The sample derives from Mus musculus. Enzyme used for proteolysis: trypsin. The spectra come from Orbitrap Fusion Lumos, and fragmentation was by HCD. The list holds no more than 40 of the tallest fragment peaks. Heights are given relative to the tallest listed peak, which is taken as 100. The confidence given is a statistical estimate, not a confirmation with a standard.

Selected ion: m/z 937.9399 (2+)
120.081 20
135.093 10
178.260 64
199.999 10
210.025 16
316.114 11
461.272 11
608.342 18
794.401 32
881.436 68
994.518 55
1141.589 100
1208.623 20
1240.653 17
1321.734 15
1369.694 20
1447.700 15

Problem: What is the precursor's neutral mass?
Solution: Taking the proton mass 1.00728 off the m/z and then multiplying by 2 gives 1873.865 Da.

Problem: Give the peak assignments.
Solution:
imm(F)	120.081
GEE internal	316.114
y4	461.272
y5	608.342
y7	794.401
y8	881.436
y9	994.518
y10	1141.589
y11	1240.653
y12	1369.694

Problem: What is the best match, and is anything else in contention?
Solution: FDGGEEVFLSGEFNSLK (secure, 99%)

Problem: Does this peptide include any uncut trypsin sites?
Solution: Count: 0.

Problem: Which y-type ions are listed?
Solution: y4, y5, y7, y8, y9, y10, y11 and y12.